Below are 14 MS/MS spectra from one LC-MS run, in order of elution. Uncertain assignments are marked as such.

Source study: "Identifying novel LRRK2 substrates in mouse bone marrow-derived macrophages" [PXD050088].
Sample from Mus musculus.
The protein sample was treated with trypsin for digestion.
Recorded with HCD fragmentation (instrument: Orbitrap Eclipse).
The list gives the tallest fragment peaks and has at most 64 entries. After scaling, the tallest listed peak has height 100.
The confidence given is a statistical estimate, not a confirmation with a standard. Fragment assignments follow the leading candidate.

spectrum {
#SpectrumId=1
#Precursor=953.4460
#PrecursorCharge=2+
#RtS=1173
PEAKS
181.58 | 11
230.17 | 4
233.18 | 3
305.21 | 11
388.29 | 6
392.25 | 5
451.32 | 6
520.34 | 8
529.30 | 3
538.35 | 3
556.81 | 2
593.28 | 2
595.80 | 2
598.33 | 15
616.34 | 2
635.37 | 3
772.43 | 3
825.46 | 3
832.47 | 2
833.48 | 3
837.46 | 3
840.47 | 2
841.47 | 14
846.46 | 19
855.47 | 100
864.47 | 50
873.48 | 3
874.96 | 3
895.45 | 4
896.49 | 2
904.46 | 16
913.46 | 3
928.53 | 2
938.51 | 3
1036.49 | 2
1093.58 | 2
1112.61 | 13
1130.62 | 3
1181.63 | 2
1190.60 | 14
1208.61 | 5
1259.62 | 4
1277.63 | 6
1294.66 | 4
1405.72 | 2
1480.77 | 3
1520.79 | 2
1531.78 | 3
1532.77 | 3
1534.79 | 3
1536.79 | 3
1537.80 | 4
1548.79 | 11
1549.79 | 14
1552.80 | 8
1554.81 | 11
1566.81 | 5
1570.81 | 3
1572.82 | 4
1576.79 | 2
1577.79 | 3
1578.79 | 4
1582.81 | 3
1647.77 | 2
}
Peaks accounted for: 451.32 is y1, 392.25 is b1, 529.30 is b2, 1036.49 is b6, 520.34 is y2-H3PO4, 635.37 is y3-H3PO4, 772.43 is y4-H3PO4, 928.53 is y5-H3PO4, 1112.61 is y7-H3PO4, 556.81 is y7-H3PO4 2+, 598.33 is b3-H3PO4, 938.51 is b6-H3PO4, 1190.60 is b8-H3PO4, 595.80 is b8-H3PO4 2+, 904.46 is p-H3PO4 2+, 593.28 is internal PSRHD, 305.21 is cleaved tag
Sequences that fit:
* [+304.2071]-SHS[+79.9663]PSRHDS[+79.9663]K[+304.2071] 99%
Elemental formula: C61[13C]14H124N20[15N]4O29P2; Precursor neutral mass: 1904.877 Da

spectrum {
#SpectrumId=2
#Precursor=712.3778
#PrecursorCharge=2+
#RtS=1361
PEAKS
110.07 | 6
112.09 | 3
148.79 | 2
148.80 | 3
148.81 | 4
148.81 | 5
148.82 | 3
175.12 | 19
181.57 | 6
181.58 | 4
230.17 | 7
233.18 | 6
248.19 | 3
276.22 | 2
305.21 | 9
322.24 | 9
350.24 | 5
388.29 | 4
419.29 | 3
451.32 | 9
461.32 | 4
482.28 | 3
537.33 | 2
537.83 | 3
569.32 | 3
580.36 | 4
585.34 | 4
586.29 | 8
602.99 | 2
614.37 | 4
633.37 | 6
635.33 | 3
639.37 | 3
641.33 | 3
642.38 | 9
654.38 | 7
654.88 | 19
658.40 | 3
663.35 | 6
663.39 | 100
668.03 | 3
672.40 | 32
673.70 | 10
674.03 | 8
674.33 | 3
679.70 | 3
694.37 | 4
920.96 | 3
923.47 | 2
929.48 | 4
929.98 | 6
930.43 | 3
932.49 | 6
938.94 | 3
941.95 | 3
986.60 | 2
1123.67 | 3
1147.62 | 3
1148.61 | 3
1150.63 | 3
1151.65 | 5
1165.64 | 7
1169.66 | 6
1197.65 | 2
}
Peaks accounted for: 175.12 is y1, 482.28 is y4, 569.32 is y5, 461.32 is b1, 658.40 is b3-H3PO4, 1151.65 is b8-H3PO4, 663.39 is p-H3PO4 2+, 110.07 is H immonium, 112.09 is R-NH3 immonium, 305.21 is cleaved tag
Sequences that fit:
* [+304.2071]-RQS[+79.9663]VSGLHR 95%
Elemental formula: C50[13C]7H100N19[15N]2O19P; Precursor neutral mass: 1422.741 Da

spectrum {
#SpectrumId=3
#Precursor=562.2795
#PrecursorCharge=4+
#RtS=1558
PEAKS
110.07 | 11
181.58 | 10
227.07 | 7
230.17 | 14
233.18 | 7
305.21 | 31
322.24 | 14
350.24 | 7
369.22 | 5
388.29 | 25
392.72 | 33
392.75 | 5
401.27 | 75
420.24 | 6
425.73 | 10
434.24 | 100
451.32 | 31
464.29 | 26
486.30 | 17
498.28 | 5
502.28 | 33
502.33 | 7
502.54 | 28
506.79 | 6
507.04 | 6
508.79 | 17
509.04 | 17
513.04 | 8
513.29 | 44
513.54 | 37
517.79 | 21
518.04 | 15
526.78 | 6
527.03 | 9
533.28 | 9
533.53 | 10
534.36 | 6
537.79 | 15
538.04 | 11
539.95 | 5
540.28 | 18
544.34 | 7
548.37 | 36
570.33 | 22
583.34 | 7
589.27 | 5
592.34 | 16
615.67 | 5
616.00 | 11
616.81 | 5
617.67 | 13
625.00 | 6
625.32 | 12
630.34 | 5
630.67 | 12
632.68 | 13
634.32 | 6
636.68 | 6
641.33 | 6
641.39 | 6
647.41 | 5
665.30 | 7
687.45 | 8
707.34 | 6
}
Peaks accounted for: 451.32 is y1, 401.27 is y4 2+, 641.33 is y8 2+, 392.72 is b4 2+, 589.27 is b7 2+, 687.45 is y3-NH3, 392.75 is y4-NH3 2+, 486.30 is y6-H3PO4 2+, 526.78 is y6-NH3 2+, 592.34 is y8-H3PO4 2+, 434.24 is b5-H3PO4 2+, 540.28 is b7-H3PO4 2+, 537.79 is p-H3PO4 4+, 110.07 is H immonium, 305.21 is cleaved tag, 538.04 is p-H3PO4 4+ iso1
Sequences that fit:
* [+304.2071]-ARHDT[+79.9663]PDTS[+79.9663]PPRK[+304.2071] 80%
* [+304.2071]-ARHDT[+79.9663]PDT[+79.9663]SPPRK[+304.2071] 10%
Precursor neutral mass: 2245.089 Da

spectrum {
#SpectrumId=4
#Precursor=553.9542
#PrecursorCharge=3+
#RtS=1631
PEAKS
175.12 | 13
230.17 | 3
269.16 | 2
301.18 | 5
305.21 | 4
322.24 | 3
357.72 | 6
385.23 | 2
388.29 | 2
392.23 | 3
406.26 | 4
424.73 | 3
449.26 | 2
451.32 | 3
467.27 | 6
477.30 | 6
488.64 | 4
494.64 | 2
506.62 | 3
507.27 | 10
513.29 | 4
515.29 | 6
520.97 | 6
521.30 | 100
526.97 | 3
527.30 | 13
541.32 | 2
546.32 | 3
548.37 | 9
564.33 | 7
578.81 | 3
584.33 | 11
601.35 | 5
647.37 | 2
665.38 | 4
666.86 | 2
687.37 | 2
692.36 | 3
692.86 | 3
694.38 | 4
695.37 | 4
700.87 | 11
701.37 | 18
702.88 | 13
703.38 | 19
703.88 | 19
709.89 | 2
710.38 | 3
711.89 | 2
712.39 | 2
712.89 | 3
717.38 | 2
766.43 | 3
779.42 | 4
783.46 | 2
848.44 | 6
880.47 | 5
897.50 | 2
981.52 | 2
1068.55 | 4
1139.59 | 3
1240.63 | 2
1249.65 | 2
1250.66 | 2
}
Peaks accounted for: 175.12 is y1, 601.35 is y5, 301.18 is y5 2+, 357.72 is y6 2+, 406.26 is b1, 477.30 is b2, 564.33 is b3, 665.38 is b4, 779.42 is b5, 385.23 is y3-NH3, 513.29 is y4-NH3, 584.33 is y5-NH3, 783.46 is y7-H3PO4, 392.23 is y7-H3PO4 2+, 897.50 is y8-H3PO4, 449.26 is y8-H3PO4 2+, 578.81 is y11-H3PO4 2+, 546.32 is b3-H2O, 647.37 is b4-H2O, 848.44 is b6-H3PO4, 694.38 is b11-H3PO4 2+, 521.30 is p-H3PO4 3+, 305.21 is cleaved tag
Sequences that fit:
* [+304.2071]-TASTNS[+79.9663]IAQARR 99%
Elemental formula: C58[13C]7H116N21[15N]2O25P; Precursor neutral mass: 1658.841 Da

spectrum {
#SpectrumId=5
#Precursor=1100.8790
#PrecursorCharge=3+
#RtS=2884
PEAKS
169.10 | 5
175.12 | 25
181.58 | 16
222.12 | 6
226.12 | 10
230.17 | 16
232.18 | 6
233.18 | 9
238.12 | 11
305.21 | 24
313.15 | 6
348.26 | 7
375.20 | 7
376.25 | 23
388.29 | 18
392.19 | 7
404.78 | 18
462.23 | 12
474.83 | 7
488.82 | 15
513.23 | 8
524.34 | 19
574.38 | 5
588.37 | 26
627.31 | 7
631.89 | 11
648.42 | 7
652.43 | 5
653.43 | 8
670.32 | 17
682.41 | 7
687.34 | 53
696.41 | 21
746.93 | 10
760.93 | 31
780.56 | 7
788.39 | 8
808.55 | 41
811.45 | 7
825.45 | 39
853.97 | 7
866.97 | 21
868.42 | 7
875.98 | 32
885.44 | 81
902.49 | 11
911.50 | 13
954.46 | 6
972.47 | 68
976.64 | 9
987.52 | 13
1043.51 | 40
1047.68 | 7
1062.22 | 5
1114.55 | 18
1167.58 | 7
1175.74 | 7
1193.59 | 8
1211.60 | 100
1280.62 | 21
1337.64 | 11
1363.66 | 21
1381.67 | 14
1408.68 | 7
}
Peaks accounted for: 175.12 is y1, 375.20 is y3, 462.23 is y4, 687.34 is y6, 788.39 is y7, 885.44 is y8, 972.47 is y9, 1043.51 is y10, 1114.55 is y11, 1211.60 is y12, 376.25 is b1, 808.55 is b2, 404.78 is b2 2+, 976.64 is b4, 488.82 is b4 2+, 1047.68 is b5, 524.34 is b5 2+, 1175.74 is b6, 588.37 is b6 2+, 631.89 is b7 2+, 696.41 is b8 2+, 760.93 is b9 2+, 825.45 is b10 2+, 875.98 is b11 2+, 911.50 is b12 2+, 670.32 is y6-NH3, 868.42 is y8-NH3, 954.46 is y9-H2O, 1193.59 is y12-H2O, 1280.62 is y13-H3PO4, 1381.67 is y14-H3PO4, 866.97 is b11-H2O 2+, 902.49 is b12-H2O 2+, 348.26 is a1, 780.56 is a2, 169.10 is internal PA, 226.12 is internal PQ, 313.15 is internal PQS, 513.23 is internal PQSAE, 305.21 is cleaved tag
Sequences that fit:
* [+304.2071]-AK[+304.2071]PAAQSEEETATS[+79.9663]PAASPTPQSAER 98%
Elemental formula: C123[13C]14H225N34[15N]4O53P; Precursor neutral mass: 3299.615 Da

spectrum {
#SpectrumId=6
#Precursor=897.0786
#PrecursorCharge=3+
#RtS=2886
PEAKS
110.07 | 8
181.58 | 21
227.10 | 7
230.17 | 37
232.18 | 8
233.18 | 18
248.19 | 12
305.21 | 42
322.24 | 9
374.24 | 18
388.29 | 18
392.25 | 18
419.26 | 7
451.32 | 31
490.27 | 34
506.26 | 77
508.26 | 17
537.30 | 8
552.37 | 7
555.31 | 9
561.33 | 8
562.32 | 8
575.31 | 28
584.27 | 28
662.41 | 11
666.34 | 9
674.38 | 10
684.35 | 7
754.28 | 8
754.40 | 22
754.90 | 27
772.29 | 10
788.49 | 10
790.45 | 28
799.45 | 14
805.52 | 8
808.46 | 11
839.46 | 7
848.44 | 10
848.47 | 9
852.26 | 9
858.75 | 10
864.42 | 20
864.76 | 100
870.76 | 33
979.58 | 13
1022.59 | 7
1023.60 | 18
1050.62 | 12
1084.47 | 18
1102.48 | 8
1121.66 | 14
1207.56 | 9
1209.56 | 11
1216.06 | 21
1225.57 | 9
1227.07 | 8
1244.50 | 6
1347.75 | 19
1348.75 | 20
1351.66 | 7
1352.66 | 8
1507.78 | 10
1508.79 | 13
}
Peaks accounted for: 451.32 is y1, 805.52 is y4, 979.58 is y6, 1050.62 is y7, 1121.66 is y8, 561.33 is y8 2+, 1347.75 is y10, 674.38 is y10 2+, 1507.78 is y11, 754.40 is y11 2+, 392.25 is b1, 555.31 is b2, 684.35 is b3, 788.49 is y4-NH3, 537.30 is b2-H2O, 666.34 is b3-H2O, 1084.47 is b7-H3PO4, 1244.50 is b8-H3PO4, 864.42 is p-H3PO4 3+, 305.21 is cleaved tag, 754.90 is y11 2+ iso1, 1348.75 is y10 iso1, 1508.79 is y11 iso1
Sequences that fit:
* [+304.2071]-SYES[+79.9663]SEDC[+57.0215]PEAASSPTRK[+304.2071] 70%
* [+304.2071]-SYESS[+79.9663]EDC[+57.0215]PEAASSPTRK[+304.2071] 25%
Precursor neutral mass: 2688.214 Da

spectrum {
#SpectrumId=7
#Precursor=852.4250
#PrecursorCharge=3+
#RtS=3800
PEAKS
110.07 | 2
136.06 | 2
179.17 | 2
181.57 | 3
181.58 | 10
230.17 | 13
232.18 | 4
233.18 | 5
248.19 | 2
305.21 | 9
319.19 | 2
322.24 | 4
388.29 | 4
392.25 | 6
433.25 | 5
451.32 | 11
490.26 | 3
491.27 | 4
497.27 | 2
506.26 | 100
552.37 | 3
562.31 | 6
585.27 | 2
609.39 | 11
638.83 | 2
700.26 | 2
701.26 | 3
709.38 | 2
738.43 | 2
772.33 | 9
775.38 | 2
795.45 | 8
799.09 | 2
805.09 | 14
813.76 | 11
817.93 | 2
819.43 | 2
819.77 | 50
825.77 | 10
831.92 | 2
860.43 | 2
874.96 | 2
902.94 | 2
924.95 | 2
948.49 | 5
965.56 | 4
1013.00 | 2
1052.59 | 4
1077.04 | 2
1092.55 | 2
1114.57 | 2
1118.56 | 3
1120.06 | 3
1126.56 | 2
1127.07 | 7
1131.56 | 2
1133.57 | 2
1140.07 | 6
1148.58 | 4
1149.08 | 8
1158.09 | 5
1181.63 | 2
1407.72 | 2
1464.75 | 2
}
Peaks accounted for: 451.32 is y1, 552.37 is y2, 609.39 is y3, 738.43 is y4, 795.45 is y5, 965.56 is y7, 1052.59 is y8, 1181.63 is y9, 1407.72 is y11, 1464.75 is y12, 874.96 is y14 2+, 948.49 is y15 2+, 392.25 is b1, 562.31 is b3-H3PO4, 709.38 is b4-H3PO4, 433.25 is b5-H3PO4 2+, 497.27 is b6-H3PO4 2+, 638.83 is b9-H3PO4 2+, 775.38 is b12-H3PO4 2+, 831.92 is b13-H3PO4 2+, 860.43 is b14-H3PO4 2+, 924.95 is b15-H3PO4 2+, 819.77 is p-H3PO4 3+, 305.21 is cleaved tag
Sequences that fit:
* [+304.2071]-STS[+79.9663]FRQGPEESGLGEGTK[+304.2071] 75%
* [+304.2071]-ST[+79.9663]SFRQGPEESGLGEGTK[+304.2071] 20%
Precursor neutral mass: 2554.253 Da

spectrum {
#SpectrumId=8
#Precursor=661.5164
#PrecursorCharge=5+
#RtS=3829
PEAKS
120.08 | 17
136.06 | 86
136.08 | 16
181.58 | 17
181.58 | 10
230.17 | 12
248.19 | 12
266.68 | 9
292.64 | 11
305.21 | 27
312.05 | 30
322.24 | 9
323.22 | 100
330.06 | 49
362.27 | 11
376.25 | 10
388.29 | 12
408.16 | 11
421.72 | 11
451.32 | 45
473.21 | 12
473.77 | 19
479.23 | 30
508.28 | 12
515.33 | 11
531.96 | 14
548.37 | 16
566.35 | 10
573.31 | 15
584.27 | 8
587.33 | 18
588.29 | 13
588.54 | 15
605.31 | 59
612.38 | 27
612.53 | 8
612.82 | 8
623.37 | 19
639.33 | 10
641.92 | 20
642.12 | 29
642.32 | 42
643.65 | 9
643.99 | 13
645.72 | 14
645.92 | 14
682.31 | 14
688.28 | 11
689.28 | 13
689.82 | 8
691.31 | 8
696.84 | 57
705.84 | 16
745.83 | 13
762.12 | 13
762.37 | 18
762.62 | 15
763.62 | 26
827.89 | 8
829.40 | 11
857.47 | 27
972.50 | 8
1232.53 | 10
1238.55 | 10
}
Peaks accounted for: 451.32 is y1, 566.35 is y2, 623.37 is y3, 857.47 is y5, 972.50 is y6, 605.31 is y13 3+, 643.65 is y14 3+, 376.25 is b1, 266.68 is b2 2+, 473.77 is b6 2+, 745.83 is b10 2+, 515.33 is b2-NH3, 612.38 is b3-NH3, 508.28 is b7-H3PO4 2+, 639.33 is b9-H3PO4 2+, 696.84 is b10-H3PO4 2+, 641.92 is p-H3PO4 5+, 473.21 is internal DYPP, 120.08 is F immonium, 136.08 is Y immonium, 305.21 is cleaved tag, 642.12 is p-H3PO4 5+ iso1, 642.32 is p-H3PO4 5+ iso2, 643.99 is y14 3+ iso1
Sequences that fit:
* [+304.2071]-ARPTTDS[+79.9663]FDDYPPRRGDDSFGDK[+304.2071] 85%
* [+304.2071]-ARPT[+79.9663]TDSFDDYPPRRGDDSFGDK[+304.2071] 10%
* [+304.2071]-ARPTT[+79.9663]DSFDDYPPRRGDDSFGDK[+304.2071] 5%
Elemental formula: C127[13C]14H214N35[15N]4O50P; Precursor neutral mass: 3302.546 Da

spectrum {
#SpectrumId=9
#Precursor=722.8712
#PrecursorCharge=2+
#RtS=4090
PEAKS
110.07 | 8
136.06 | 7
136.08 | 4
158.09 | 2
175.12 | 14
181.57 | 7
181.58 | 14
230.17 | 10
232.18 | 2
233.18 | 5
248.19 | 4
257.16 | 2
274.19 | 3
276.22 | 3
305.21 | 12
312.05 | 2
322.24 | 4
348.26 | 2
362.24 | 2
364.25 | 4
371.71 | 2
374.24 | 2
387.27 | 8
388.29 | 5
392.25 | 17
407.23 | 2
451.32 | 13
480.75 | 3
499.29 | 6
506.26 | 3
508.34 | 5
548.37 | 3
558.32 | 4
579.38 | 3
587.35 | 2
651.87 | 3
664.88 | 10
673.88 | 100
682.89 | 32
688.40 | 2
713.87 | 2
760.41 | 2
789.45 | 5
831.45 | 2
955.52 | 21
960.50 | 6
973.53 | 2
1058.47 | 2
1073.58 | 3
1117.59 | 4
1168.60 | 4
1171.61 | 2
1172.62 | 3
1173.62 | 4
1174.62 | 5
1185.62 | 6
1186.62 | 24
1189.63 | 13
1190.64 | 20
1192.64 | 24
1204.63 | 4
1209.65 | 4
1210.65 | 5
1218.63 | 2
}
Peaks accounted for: 175.12 is y1, 274.19 is y2, 387.27 is y3, 587.35 is y5, 688.40 is y6, 789.45 is y7, 392.25 is b1, 1058.47 is b7, 158.09 is y1-NH3, 257.16 is y2-NH3, 955.52 is y9-H3PO4, 558.32 is b3-H3PO4, 760.41 is b5-H3PO4, 831.45 is b6-H3PO4, 960.50 is b7-H3PO4, 1073.58 is b8-H3PO4, 364.25 is a1, 673.88 is p-H3PO4 2+, 713.87 is p-H2O 2+, 305.21 is cleaved tag
Sequences that fit:
* [+304.2071]-SPS[+79.9663]TTAELVR 75%
* [+304.2071]-S[+79.9663]PSTTAELVR 20%
Precursor neutral mass: 1443.728 Da

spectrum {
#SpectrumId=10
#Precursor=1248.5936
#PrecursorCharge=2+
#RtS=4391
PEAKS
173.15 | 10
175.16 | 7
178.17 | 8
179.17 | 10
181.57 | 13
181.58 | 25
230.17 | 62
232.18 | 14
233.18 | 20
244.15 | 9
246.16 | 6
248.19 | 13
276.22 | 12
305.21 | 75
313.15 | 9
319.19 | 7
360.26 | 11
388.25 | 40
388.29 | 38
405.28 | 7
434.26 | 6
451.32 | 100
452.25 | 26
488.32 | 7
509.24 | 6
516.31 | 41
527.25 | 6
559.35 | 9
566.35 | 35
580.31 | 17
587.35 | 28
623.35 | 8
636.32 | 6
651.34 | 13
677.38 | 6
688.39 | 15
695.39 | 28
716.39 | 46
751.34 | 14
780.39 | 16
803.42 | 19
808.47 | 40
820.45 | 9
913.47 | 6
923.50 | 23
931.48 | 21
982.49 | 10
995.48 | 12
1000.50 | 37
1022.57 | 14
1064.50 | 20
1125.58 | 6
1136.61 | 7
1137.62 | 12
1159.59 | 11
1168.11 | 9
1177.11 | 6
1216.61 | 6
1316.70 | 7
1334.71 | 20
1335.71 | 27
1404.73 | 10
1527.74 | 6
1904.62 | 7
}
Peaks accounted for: 451.32 is y1, 566.35 is y2, 695.39 is y3, 808.47 is y4, 923.50 is y5, 1022.57 is y6, 1136.61 is y7, 1334.71 is y9, 452.25 is b1, 580.31 is b2, 651.34 is b3, 780.39 is b4, 995.48 is b6, 677.38 is y3-H2O, 1316.70 is y9-H2O, 516.31 is b2-CH4SO, 587.35 is b3-CH4SO, 716.39 is b4-CH4SO, 803.42 is b5-CH4SO, 931.48 is b6-CH4SO, 1064.50 is b7-H3PO4, 623.35 is a3, 313.15 is internal PTN, 527.25 is internal PTNVD, 305.21 is cleaved tag, 1335.71 is y9 iso1
Sequences that fit:
* [+304.2071]-M[+15.9949]QAESQS[+79.9663]PTNVDLEDK[+304.2071] 98%
Elemental formula: C88[13C]14H169N22[15N]4O41PS; Precursor neutral mass: 2495.173 Da

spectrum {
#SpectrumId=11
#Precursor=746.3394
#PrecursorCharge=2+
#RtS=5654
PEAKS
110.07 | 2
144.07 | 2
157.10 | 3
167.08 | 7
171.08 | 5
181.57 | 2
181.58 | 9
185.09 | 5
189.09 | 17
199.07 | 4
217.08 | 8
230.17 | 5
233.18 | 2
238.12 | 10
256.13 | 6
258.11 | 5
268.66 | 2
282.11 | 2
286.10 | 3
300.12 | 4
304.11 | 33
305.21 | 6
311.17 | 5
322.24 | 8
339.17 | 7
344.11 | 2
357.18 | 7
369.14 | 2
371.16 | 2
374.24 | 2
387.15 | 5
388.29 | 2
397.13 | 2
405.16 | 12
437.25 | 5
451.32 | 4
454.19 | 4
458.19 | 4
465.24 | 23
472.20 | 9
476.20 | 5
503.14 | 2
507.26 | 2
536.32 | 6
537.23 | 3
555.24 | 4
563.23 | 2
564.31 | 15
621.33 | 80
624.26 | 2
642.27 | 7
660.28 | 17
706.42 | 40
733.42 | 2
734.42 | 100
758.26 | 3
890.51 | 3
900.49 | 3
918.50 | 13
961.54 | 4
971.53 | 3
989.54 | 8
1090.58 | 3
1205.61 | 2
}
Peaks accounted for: 503.14 is y4, 758.26 is y7, 465.24 is b1, 564.31 is b2, 621.33 is b3, 734.42 is b4, 918.50 is b6, 989.54 is b7, 1090.58 is b8, 1205.61 is b9, 189.09 is y2-H3PO4, 304.11 is y3-H3PO4, 405.16 is y4-H3PO4, 476.20 is y5-H3PO4, 563.23 is y6-H3PO4, 660.28 is y7-H3PO4, 900.49 is b6-H2O, 971.53 is b7-H2O, 437.25 is a1, 536.32 is a2, 706.42 is a4, 890.51 is a6, 961.54 is a7, 157.10 is internal VG, 167.08 is internal PS-H2O, 185.09 is internal PS, 199.07 is internal TD-H2O, 217.08 is internal TD, 238.12 is internal PSA-H2O, 256.13 is internal PSA, 357.18 is internal PSAT, 472.20 is internal PSATD, 305.21 is cleaved tag
Sequences that fit:
* [+304.2071]-C[+57.0215]VGLPSATDT[+79.9663]S 50%
* [+304.2071]-C[+57.0215]VGLPSATDTS[+79.9663] 45%
Precursor neutral mass: 1490.664 Da

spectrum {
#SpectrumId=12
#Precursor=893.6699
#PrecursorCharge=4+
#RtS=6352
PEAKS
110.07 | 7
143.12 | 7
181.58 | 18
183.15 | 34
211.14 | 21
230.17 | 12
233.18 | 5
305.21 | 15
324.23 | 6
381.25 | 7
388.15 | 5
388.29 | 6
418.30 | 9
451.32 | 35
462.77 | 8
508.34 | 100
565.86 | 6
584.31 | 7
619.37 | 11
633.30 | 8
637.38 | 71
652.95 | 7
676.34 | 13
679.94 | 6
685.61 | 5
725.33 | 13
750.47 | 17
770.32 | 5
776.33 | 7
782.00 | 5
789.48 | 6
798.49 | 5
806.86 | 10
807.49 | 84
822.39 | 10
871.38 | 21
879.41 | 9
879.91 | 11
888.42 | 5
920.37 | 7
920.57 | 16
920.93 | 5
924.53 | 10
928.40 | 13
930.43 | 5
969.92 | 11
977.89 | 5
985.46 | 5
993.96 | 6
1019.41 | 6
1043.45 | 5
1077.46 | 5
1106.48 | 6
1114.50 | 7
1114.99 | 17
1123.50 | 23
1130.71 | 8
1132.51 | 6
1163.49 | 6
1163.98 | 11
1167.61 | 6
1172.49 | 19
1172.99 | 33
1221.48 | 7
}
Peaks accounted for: 451.32 is y1, 508.34 is y2, 637.38 is y3, 750.47 is y4, 807.49 is y5, 920.57 is y6, 1130.71 is y8, 565.86 is y8 2+, 418.30 is b1, 798.49 is b4, 633.30 is b9 2+, 920.37 is b13 2+, 685.61 is b15 3+, 1221.48 is b19 2+, 619.37 is y3-H2O, 789.48 is y5-H2O, 924.53 is b6-H3PO4, 462.77 is b6-H3PO4 2+, 1167.61 is b9-H3PO4, 584.31 is b9-H3PO4 2+, 725.33 is b11-H3PO4 2+, 806.86 is b12-H3PO4 2+, 871.38 is b13-H3PO4 2+, 928.40 is b14-H3PO4 2+, 1172.49 is b19-H3PO4 2+, 183.15 is internal PL-CO, 211.14 is internal PL, 324.23 is internal PLL, 381.25 is internal PLLG, 388.15 is internal QSGD, 110.07 is H immonium, 305.21 is cleaved tag, 1172.99 is b19-H3PO4 2+ iso1
Sequences that fit:
* [+304.2071]-LSRHGS[+79.9663]GADS[+79.9663]DYENTQSGDPLLGLEGK[+304.2071] 95%
Elemental formula: C132[13C]14H235N37[15N]4O58P2; Precursor neutral mass: 3570.650 Da

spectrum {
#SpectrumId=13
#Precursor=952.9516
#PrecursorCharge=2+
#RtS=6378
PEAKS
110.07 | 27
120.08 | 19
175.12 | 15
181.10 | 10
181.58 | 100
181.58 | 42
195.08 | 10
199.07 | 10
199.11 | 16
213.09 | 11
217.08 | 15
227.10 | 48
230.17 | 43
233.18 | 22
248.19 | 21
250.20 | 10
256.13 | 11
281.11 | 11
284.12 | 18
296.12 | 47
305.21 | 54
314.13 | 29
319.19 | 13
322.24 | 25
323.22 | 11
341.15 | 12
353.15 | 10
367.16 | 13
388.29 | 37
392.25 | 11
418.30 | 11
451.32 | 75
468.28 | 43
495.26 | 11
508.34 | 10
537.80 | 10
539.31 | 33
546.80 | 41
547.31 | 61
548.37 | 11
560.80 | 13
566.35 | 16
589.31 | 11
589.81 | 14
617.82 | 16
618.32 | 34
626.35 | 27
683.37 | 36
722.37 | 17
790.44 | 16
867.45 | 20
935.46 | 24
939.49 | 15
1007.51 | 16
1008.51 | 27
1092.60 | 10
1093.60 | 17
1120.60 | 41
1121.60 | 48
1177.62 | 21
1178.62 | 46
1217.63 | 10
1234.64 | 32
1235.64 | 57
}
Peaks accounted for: 468.28 is b1, 539.31 is b2, 626.35 is b3, 683.37 is b4, 867.45 is b6, 1007.51 is b8-H3PO4, 1120.60 is b9-H3PO4, 1177.62 is b10-H3PO4, 1234.64 is b11-H3PO4, 305.21 is cleaved tag, 1121.60 is b9-H3PO4 iso1
Sequences that fit:
* [+304.2071]-YASGPSAS[+79.9663]LGGPESAVA 98%
Elemental formula: C73[13C]7H127N18[15N]2O31P; Precursor neutral mass: 1903.889 Da

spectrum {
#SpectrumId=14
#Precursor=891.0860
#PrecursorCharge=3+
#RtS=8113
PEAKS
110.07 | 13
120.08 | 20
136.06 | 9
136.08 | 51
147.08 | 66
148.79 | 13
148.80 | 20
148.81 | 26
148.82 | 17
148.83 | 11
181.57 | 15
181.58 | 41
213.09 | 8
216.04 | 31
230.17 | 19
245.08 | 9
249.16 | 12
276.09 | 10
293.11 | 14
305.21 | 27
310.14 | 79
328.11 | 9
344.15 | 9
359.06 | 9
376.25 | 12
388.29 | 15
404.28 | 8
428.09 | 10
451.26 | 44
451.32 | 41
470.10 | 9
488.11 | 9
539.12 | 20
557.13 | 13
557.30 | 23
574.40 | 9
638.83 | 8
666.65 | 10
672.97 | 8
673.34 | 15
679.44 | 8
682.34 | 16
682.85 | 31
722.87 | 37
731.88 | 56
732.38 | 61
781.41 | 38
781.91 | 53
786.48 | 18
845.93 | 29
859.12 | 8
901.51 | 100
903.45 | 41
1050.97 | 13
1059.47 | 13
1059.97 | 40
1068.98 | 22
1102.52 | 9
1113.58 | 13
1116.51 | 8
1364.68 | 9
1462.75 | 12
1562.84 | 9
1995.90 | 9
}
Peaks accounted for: 147.08 is y1, 310.14 is y2, 574.40 is b2, 786.48 is b4, 901.51 is b5, 451.26 is b5 2+, 1113.58 is b7, 557.30 is b7 2+, 638.83 is b8 2+, 682.34 is b9 2+, 1462.75 is b10, 731.88 is b10 2+, 781.41 is b11 2+, 845.93 is b12 2+, 903.45 is b13 2+, 293.11 is y2-NH3, 673.34 is b9-H2O 2+, 722.87 is b10-H2O 2+, 1059.47 is b15-H2O 2+, 1116.51 is b16-NH3 2+, 213.09 is internal PD, 245.08 is internal ED, 328.11 is internal PDD, 344.15 is internal VED, 359.06 is internal DY[+79.9663], 470.10 is internal EDY[+79.9663]-H2O, 488.11 is internal EDY[+79.9663], 136.08 is Y immonium, 216.04 is Y(ph) immonium, 305.21 is cleaved tag, 732.38 is b10 2+ iso1, 781.91 is b11 2+ iso1
Sequences that fit:
* [+304.2071]-RIPDDPDYSVVEDY[+79.9663]SLLYQ 65%
* [+304.2071]-RIPDDPDYSVVEDYS[+79.9663]LLYQ 35%
Precursor neutral mass: 2670.236 Da